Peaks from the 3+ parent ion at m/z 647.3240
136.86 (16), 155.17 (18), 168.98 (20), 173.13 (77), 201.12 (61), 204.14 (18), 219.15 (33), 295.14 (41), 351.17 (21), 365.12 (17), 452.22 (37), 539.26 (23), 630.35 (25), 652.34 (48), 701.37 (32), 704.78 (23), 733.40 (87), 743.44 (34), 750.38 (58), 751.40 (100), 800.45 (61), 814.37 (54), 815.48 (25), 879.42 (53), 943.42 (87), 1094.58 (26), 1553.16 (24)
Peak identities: {"b8": 751.40, "b8-H2O": 733.40, "y9": 943.42, "y8-CH4SO": 750.38, "y8": 814.37, "y9-CH4SO": 879.42, "b7": 652.34, "y4": 452.22, "b6": 539.26, "y3": 351.17, "y2": 204.14}
Sequences that fit: {"QQAGPGLVFVEGGTFTM(+15.99)GK": "90%"}
Mods: oxidation on M17; Theoretical neutral mass: 1938.9509 Da; Precursor error: -0.4 ppm; Cleavages seen: 8 of 18; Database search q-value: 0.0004; Precursor neutral mass: 1938.950 Da; Residues the ladder does not order: Q1-G6, F9-V10, G12-F15, G18-K19

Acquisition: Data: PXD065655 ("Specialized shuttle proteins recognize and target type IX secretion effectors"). Species sampled: Flavobacterium johnsoniae. Experimental condition: strain: CJ1827 (streptomycin-resistant derivative of ATCC 17061); material: cell lysate; medium: Casitone Yeast Extract (CYE); extract: anti-GFP co-immunoprecipitation after DSSO cross-linking. Digestion of the proteins employed trypsin. The instrument was Q Exactive Plus. Where isotope peaks gave a fragment's charge, it was converted to its singly charged m/z.